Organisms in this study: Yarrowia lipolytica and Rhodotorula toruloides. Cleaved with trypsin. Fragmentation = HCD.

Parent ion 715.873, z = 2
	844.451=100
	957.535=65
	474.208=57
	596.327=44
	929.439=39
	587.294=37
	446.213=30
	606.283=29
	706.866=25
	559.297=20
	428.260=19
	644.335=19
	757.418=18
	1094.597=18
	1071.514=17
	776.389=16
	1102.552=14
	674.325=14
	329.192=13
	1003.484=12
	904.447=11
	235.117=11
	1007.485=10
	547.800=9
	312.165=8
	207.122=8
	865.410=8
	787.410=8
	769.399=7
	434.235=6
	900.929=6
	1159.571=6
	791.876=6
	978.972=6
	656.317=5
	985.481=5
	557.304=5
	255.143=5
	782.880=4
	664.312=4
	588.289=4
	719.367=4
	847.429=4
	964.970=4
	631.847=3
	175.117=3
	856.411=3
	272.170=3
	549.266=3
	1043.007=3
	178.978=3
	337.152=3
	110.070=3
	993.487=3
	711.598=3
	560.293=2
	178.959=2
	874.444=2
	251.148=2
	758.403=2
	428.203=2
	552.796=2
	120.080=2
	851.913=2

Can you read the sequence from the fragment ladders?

Precursor: m/z 715.873; charge: 2+; neutral mass: 1429.731 Da.

The y ions, taken from the C-terminus, build up from water plus a proton (19.018):
y1 175.117: +156.099 = R
y2 272.170: +97.053 = P
y3 329.192: +57.022 = G
y4 428.260: +99.068 = V
y5 557.304: +129.044 = E
y6 644.335: +87.031 = S
y7 757.418: +113.083 = L/I
y8 844.451: +87.033 = S
y9 957.535: +113.084 = L/I
y10 1094.597: +137.062 = H
Interval from the last y ion to the full peptide (MH+): 336.14 = a gap that this step does not resolve

Beginning at a proton (1.007), read the b ions from the N-terminus:
b ion 337.152: +336.145 = a gap that this step does not resolve
b ion 474.208: +137.056 = H
b ion 587.294: +113.086 = L/I
b ion 674.325: +87.031 = S
b ion 787.410: +113.085 = L/I
b ion 874.444: +87.034 = S
b ion 1003.484: +129.040 = E
b ion 1102.552: +99.068 = V
b ion 1159.571: +57.019 = G
The last b ion falls 253.16 short of MH+ minus water, which corresponds to possibly P + R

From these steps alone: (336.145 Da)HLSLSEVGPR. Any L could be I.

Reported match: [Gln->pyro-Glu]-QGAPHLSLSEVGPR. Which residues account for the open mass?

[Gln->pyro-Glu]-QGAP accounts for the 336.145 gap (calc. 336.143).
Calculated mass 1429.731 Da; observed 1429.731 Da.

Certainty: very high
Explained peaks: 110.070 Imm-H | 175.117 y1 | 207.122 internal PH-CO | 235.117 internal PH | 251.148 internal HL | 255.143 y2-NH3 | 272.170 y2 | 312.165 y3-NH3 | 329.192 y3 | 337.152 b4 | 428.260 y4 | 446.213 a5 | 474.208 b5 | 547.800 y10(2+) | 557.304 y5 | 559.297 a6 | 587.294 b6 | 596.327 y11(2+) | 631.847 y12(2+) | 644.335 y6 | 656.317 b7-H2O | 674.325 b7 | 706.866 precursor-H2O(2+) | 757.418 y7 | 769.399 b8-H2O | 787.410 b8 | 844.451 y8 | 874.444 b9 | 957.535 y9 | 985.481 b10-H2O | 1003.484 b10 | 1094.597 y10 | 1102.552 b11 | 1159.571 b12
Looks chimeric with: LIADRDDRDEQPASFAGVGAGLGDTASR, charge 4, m/z 715.85; its peaks: 434.235 y4 | 606.283 y6 | 719.367 y7 | 776.389 y8 | 847.429 y9 | 904.447 y10